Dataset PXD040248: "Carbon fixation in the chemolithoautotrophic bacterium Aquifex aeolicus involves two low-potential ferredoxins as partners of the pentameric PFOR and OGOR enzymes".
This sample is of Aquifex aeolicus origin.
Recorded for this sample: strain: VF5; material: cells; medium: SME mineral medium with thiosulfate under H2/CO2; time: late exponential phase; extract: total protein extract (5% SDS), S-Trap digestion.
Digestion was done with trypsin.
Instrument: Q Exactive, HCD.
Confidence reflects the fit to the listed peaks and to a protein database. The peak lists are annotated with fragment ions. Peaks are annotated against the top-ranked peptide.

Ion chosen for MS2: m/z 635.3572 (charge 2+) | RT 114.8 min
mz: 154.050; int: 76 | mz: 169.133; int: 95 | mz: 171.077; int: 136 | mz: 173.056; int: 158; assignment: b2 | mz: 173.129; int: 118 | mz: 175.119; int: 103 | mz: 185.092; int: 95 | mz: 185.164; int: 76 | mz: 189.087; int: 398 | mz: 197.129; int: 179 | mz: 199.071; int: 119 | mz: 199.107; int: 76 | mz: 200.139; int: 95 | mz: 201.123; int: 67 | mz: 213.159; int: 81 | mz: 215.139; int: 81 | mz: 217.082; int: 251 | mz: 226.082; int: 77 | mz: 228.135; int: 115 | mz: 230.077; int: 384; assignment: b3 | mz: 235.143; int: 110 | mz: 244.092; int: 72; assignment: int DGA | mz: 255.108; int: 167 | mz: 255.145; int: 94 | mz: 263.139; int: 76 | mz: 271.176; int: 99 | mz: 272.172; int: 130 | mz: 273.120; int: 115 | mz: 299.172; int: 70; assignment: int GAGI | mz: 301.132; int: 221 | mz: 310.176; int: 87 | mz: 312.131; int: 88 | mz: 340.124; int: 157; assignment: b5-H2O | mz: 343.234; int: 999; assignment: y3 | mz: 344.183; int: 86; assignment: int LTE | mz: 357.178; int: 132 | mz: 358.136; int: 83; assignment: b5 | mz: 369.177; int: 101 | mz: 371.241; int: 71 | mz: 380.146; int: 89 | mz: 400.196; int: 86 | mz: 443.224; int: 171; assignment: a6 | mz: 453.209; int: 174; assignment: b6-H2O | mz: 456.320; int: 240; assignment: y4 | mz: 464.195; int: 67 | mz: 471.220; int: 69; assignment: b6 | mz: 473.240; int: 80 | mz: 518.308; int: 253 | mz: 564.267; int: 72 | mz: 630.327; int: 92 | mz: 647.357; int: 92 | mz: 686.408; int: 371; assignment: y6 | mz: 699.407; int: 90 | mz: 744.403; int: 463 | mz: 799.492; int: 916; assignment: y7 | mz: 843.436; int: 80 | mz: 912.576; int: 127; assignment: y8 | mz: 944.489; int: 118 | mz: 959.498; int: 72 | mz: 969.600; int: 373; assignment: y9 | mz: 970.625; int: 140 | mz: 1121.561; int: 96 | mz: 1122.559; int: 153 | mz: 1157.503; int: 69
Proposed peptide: GDGAGILTEIPVK
Est. probability: 99%
PTMs: none; Formula: C56H96N14O19; Theoretical neutral mass: 1268.6976 Da; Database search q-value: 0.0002; Measured neutral mass: 1268.700 Da; Termini: one end was not made by the enzyme